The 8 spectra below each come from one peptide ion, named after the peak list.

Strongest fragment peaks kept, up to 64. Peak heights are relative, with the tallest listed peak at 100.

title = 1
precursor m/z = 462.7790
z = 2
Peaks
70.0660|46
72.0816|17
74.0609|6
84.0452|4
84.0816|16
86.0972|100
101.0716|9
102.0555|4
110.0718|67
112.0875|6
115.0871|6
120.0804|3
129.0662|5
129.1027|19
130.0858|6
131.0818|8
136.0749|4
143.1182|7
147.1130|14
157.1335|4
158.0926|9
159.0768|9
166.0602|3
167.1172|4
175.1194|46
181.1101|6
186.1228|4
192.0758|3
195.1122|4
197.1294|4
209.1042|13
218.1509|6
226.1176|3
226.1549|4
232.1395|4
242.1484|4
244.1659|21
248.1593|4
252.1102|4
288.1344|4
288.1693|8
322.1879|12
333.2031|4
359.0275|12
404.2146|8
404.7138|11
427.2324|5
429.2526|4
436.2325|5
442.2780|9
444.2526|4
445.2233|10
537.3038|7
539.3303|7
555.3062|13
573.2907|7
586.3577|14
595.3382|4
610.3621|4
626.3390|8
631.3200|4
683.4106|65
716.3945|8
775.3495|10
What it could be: {"GALPPKVDK": "highly likely"}
Mods: none | Calculated monoisotopic mass: 923.5440 Da | Precursor mass error: -0.6 ppm | Matched intensity: 43% | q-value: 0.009
Explained peaks: 147.1130 (y(1)) | 586.3577 (y(5)) | 683.4106 (y(6)) | 129.0662 (b(2)) | 242.1484 (b(3)) | 129.1027 (y(1)-H2O) | 130.0858 (y(1)-NH3) | 333.2031 (y(6)-H2O^2+) | 101.0716 (a(2)) | 537.3038 (internal-PPKVD) | 70.0660 (immonium P) | 72.0816 (immonium V) | 84.0816 (immonium K-NH3) | 86.0972 (immonium L/I)

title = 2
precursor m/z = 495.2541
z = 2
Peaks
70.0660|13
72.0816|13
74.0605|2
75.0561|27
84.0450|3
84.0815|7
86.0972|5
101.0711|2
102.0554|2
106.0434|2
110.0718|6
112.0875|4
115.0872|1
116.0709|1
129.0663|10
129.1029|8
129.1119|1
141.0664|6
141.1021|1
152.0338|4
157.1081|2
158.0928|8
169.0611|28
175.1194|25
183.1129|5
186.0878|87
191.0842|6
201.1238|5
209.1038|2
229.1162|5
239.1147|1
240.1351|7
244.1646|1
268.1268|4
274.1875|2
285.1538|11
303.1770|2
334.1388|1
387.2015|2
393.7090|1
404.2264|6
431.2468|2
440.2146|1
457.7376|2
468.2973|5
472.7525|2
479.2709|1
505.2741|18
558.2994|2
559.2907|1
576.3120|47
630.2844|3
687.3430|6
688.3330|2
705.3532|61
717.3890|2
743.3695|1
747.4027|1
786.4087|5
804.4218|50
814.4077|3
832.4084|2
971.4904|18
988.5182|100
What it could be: {"GQVEATTQR": "almost certain"}
Mods: none | Calculated monoisotopic mass: 988.4938 Da | Precursor mass error: -0.1 ppm | Matched intensity: 58% | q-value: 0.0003
Explained peaks: 175.1194 (y(1)) | 303.1770 (y(2)) | 404.2264 (y(3)) | 505.2741 (y(4)) | 576.3120 (y(5)) | 705.3532 (y(6)) | 804.4218 (y(7)) | 186.0878 (b(2)) | 285.1538 (b(3)) | 157.1081 (y(1)-H2O) | 387.2015 (y(3)-NH3) | 558.2994 (y(5)-H2O) | 559.2907 (y(5)-NH3) | 688.3330 (y(6)-NH3) | 786.4087 (y(7)-H2O) | 393.7090 (y(7)-H2O^2+) | 457.7376 (y(8)-H2O^2+) | 169.0611 (b(2)-NH3) | 268.1268 (b(3)-NH3) | 158.0928 (a(2)) | 72.0816 (immonium V) | 74.0605 (immonium T) | 84.0450 (immonium E-H2O) | 101.0711 (immonium Q) | 102.0554 (immonium E) | 112.0875 (immonium R-NH3)

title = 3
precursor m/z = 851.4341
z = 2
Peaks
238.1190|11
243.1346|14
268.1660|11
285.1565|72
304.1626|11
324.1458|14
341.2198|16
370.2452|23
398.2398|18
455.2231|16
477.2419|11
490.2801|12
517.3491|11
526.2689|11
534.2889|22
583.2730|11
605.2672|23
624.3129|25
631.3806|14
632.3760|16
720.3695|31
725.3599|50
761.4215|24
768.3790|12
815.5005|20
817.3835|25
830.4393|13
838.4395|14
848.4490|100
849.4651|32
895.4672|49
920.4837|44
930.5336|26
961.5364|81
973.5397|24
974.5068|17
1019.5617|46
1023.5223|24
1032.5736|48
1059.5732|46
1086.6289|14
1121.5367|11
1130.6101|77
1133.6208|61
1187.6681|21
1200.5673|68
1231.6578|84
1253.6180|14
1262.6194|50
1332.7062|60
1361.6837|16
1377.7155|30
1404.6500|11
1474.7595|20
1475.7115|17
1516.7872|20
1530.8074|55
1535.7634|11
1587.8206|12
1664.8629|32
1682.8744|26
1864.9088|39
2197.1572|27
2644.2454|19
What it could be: {"AADQETLDTVVAAIER": "highly likely"}
Mods: none | Calculated monoisotopic mass: 1700.8581 Da | Precursor mass error: -2.6 ppm | Matched intensity: 4% | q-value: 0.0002
Explained peaks: 304.1626 (y(2)) | 973.5397 (y(9)) | 1086.6289 (y(10)) | 1187.6681 (y(11))

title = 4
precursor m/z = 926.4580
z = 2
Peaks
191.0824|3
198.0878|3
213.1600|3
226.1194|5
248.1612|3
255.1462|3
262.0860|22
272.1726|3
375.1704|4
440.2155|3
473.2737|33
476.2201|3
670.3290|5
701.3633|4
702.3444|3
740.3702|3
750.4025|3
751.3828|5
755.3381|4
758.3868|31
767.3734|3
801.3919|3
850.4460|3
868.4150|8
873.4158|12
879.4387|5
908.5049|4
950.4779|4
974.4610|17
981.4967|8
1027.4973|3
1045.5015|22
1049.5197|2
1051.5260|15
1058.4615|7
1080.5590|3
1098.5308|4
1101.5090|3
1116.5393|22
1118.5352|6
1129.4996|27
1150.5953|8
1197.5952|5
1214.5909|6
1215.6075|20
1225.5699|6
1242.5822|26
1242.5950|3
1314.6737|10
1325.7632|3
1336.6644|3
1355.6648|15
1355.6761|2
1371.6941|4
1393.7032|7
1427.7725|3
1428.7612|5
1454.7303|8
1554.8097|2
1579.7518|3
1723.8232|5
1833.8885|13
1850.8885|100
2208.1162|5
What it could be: {"KGSGEGWVTAEYAMLPR": "highly likely"}
Mods: none | Calculated monoisotopic mass: 1850.8985 Da | Precursor mass error: +1.6 ppm | Matched intensity: 10% | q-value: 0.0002
Explained peaks: 272.1726 (y(2)) | 750.4025 (y(6)) | 879.4387 (y(7)) | 950.4779 (y(8)) | 1051.5260 (y(9)) | 1150.5953 (y(10)) | 1336.6644 (y(11)) | 1393.7032 (y(12)) | 1579.7518 (y(14)) | 1723.8232 (y(16)) | 801.3919 (b(8)) | 255.1462 (b(3)-H2O)

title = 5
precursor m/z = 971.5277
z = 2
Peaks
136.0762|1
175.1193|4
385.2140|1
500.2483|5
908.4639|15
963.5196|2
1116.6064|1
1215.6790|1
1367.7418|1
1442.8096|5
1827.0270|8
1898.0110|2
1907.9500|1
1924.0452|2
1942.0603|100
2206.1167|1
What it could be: {"DRLDGAVVAVGNAPTALFR": "highly likely"}
Mods: none | Calculated monoisotopic mass: 1941.0432 Da | Precursor mass error: -1.2 ppm | Matched intensity: 83% | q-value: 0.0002
Explained peaks: 175.1193 (y(1)) | 1116.6064 (y(11)) | 1215.6790 (y(12)) | 1442.8096 (y(15)) | 1827.0270 (y(18)) | 385.2140 (b(3)) | 500.2483 (b(4)) | 1942.0603 (parent)

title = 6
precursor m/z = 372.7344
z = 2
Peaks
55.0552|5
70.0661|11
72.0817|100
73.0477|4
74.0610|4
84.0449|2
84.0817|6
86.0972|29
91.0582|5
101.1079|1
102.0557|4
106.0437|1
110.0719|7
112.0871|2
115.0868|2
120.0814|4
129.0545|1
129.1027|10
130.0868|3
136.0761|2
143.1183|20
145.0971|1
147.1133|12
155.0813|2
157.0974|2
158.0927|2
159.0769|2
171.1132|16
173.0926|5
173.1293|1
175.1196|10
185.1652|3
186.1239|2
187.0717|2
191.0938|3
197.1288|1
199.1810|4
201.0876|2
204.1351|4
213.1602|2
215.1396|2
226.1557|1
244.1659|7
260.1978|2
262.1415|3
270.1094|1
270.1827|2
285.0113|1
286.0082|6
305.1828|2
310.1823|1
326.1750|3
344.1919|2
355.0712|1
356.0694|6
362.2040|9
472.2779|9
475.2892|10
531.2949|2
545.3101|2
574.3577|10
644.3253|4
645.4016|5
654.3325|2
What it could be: {"VAVLGTGK": "almost certain"}
Mods: none | Calculated monoisotopic mass: 743.4541 Da | Precursor mass error: +0.1 ppm | Matched intensity: 66% | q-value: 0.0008
Explained peaks: 147.1133 (y(1)) | 204.1351 (y(2)) | 305.1828 (y(3)) | 362.2040 (y(4)) | 475.2892 (y(5)) | 574.3577 (y(6)) | 645.4016 (y(7)) | 171.1132 (b(2)) | 270.1827 (b(3)) | 129.1027 (y(1)-H2O) | 130.0868 (y(1)-NH3) | 186.1239 (y(2)-H2O) | 344.1919 (y(4)-H2O) | 173.0926 (y(4)-NH3^2+) | 143.1183 (a(2)) | 159.0769 (internal-GT) | 185.1652 (internal-VL-CO) | 213.1602 (internal-VL) | 72.0817 (immonium V) | 74.0610 (immonium T) | 84.0817 (immonium K-NH3) | 86.0972 (immonium L/I) | 101.1079 (immonium K)

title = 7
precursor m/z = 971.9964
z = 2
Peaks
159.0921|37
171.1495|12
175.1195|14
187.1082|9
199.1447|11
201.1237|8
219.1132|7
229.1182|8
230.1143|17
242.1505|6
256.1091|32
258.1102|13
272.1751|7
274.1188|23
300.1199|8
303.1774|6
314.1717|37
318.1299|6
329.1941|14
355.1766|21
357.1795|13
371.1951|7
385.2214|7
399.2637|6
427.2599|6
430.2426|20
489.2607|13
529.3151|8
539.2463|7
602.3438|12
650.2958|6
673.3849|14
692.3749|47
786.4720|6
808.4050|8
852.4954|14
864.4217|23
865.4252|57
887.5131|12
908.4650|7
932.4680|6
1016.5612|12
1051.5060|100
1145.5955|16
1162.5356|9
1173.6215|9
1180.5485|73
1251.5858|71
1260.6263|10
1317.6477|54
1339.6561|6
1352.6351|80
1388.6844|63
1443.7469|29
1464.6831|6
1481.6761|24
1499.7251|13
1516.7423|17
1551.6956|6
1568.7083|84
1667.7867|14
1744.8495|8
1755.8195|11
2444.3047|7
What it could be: {"VVDLQAGDEETLALWQR": "almost certain"}
Mods: none | Calculated monoisotopic mass: 1941.9796 Da | Precursor mass error: -0.7 ppm | Matched intensity: 32% | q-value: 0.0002
Explained peaks: 175.1195 (y(1)) | 303.1774 (y(2)) | 489.2607 (y(3)) | 602.3438 (y(4)) | 673.3849 (y(5)) | 786.4720 (y(6)) | 887.5131 (y(7)) | 1016.5612 (y(8)) | 1145.5955 (y(9)) | 1260.6263 (y(10)) | 1317.6477 (y(11)) | 1388.6844 (y(12)) | 1516.7423 (y(13)) | 1744.8495 (y(15)) | 199.1447 (b(2)) | 314.1717 (b(3)) | 427.2599 (b(4)) | 1499.7251 (y(13)-NH3) | 864.4217 (y(15)-NH3^2+) | 171.1495 (a(2)) | 399.2637 (a(4)) | 357.1795 (internal-DLQ) | 159.0921 (immonium W)

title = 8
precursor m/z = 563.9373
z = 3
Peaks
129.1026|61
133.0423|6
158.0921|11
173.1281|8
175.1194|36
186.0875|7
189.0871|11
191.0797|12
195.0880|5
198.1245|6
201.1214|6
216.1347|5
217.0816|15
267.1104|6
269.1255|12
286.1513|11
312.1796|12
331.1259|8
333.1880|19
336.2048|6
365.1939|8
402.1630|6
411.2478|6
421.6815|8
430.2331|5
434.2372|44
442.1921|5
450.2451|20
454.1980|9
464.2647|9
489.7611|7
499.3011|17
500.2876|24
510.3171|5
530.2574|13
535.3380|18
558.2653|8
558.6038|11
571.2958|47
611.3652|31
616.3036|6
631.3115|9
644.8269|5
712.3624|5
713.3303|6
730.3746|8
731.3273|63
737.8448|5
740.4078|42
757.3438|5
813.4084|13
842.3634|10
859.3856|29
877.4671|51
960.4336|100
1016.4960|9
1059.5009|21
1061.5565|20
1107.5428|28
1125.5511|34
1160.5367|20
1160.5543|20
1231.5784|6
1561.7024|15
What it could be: {"KSENATVTQC(cam)HTGTR": "almost certain"}
Mods: carbamidomethylation on C10 | Calculated monoisotopic mass: 1688.7900 Da | Precursor mass error: +0.0 ppm | Matched intensity: 54% | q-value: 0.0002
Explained peaks: 175.1194 (y(1)) | 333.1880 (y(3)) | 434.2372 (y(4)) | 571.2958 (y(5)) | 286.1513 (y(5)^2+) | 731.3273 (y(6)) | 859.3856 (y(7)) | 960.4336 (y(8)) | 1059.5009 (y(9)) | 1160.5543 (y(10)) | 1231.5784 (y(11)) | 616.3036 (y(11)^2+) | 737.8448 (y(13)^2+) | 1561.7024 (y(14)) | 216.1347 (b(2)) | 530.2574 (b(5)) | 631.3115 (b(6)) | 730.3746 (b(7)) | 158.0921 (y(1)-NH3) | 842.3634 (y(7)-NH3) | 421.6815 (y(7)-NH3^2+) | 198.1245 (b(2)-H2O) | 442.1921 (b(4)-NH3) | 712.3624 (b(7)-H2O) | 813.4084 (b(8)-H2O) | 558.2653 (parent-NH3^3+) | 186.0875 (internal-NA) | 189.0871 (internal-SE-CO) | 217.0816 (internal-SE) | 331.1259 (internal-SEN) | 402.1630 (internal-SENA) | 430.2331 (internal-TVTQ) | 133.0423 (immonium C(cam)) | 558.6038 (parent-NH3^3+ M+1)

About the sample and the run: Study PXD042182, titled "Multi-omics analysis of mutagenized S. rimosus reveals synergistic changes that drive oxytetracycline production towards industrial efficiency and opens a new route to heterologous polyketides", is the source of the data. The sample comes from Streptomyces rimosus subsp. rimosus. The peptides result from digestion with trypsin. Instrument of acquisition: Q Exactive HF. Fragment m/z values are singly charged equivalents where a charge could be assigned, and as recorded otherwise.